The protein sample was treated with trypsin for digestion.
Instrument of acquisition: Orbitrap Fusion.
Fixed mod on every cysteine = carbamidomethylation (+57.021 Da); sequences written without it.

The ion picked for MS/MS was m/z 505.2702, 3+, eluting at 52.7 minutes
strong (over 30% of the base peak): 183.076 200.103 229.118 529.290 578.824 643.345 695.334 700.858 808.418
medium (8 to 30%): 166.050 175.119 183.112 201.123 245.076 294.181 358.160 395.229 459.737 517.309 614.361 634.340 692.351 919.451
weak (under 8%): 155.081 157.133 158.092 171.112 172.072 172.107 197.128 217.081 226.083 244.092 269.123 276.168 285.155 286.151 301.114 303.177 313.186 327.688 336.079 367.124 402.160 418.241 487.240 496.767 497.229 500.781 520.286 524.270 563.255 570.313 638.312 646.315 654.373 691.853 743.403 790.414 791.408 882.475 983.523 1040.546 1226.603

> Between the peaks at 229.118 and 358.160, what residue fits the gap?
The gap amounts to 129.042; the matching residue is glutamate (E) at residue mass 129.043.

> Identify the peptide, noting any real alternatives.
IDEVGTREPTIQR
Chance of being right: 0.99

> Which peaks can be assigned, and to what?
y1-NH3 at 158.09; y1 at 175.12; a2 at 201.12; internal-DE-CO at 217.08; b2 at 229.12; internal-DE at 245.08; y2-NH3 at 286.15; y2 at 303.18; b3 at 358.16; y8^2+ at 500.78; y4 at 517.31; y9-H2O^2+ at 520.29; y9^2+ at 529.29; y10-NH3^2+ at 570.31; y10^2+ at 578.82; y5 at 614.36; y11-H2O^2+ at 634.34; y11^2+ at 643.35; y12-H2O^2+ at 691.85; y12-NH3^2+ at 692.35; y12^2+ at 700.86; y6 at 743.40; y7-NH3 at 882.48; y8-NH3 at 983.52; y9-NH3 at 1040.55

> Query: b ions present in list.
b2 and b3.

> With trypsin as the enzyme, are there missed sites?
No cut occurred after R7, so the count is 1.